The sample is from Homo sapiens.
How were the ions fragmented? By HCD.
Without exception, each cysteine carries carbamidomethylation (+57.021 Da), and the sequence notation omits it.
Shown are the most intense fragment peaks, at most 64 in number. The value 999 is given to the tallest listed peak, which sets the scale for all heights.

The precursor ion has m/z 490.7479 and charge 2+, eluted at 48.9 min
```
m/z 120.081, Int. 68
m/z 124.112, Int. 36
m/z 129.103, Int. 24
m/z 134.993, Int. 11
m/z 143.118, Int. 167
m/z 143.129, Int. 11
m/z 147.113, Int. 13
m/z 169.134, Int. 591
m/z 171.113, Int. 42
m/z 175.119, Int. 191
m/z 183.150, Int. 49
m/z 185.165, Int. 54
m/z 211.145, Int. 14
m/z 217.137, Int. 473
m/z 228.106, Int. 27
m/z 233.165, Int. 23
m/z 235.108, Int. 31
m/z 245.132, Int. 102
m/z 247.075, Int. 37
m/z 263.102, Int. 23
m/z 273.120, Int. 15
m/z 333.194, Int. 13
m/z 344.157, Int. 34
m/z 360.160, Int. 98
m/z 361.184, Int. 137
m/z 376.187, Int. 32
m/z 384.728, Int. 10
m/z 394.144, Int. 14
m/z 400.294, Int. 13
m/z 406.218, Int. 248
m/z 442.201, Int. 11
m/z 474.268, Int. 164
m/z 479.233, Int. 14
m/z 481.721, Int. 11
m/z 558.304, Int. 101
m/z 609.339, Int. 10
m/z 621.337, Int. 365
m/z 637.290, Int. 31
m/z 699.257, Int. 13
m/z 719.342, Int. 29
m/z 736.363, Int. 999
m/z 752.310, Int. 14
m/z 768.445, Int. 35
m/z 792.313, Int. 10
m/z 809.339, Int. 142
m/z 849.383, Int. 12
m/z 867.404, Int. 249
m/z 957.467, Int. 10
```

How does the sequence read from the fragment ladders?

In neutral form, the 2+ precursor at m/z 490.7479 has a mass of 979.481 Da.

y ladder as read from the C-terminus, with water plus a proton (19.018) as the base:
y1 175.119: +156.101 = R
y? 361.184: +186.065 = a gap (could be W, or A + D, or E + G, in either order)
y? 474.268: +113.084 = L/I
y? 621.337: +147.069 = F
y? 736.363: +115.026 = D
y? 867.404: +131.041 = M
From the final y ion to the whole peptide (MH+): 113.08 = L/I

Take a proton (1.007) as the start and read the b series from the N-terminus:
b2 245.132: +244.125 = a gap (could be F + P, or L/I + M, in either order)
b3 360.160: +115.028 = D

Reading, N- to C-terminus: LMDFL(186.065 Da)R (unresolved stretches are given as masses). Any L could be I.

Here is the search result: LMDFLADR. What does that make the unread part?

186.065 = AD (calculated 186.064)
Peptide mass: 979.480 Da (calculated).

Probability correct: 99%
Marked peaks: y1 = 175.119; y3 = 361.184; y4 = 474.268; y5 = 621.337; y6 = 736.363; y7 = 867.404; b2 = 245.132; b3 = 360.160; y2-NH3 = 273.120; y3-NH3 = 344.157; y6-NH3 = 719.342; a2 = 217.137; int. DF-CO = 235.108; int. MD = 247.075; int. DF = 263.102; int. DFL = 376.187; int. MDF = 394.144; F immonium = 120.081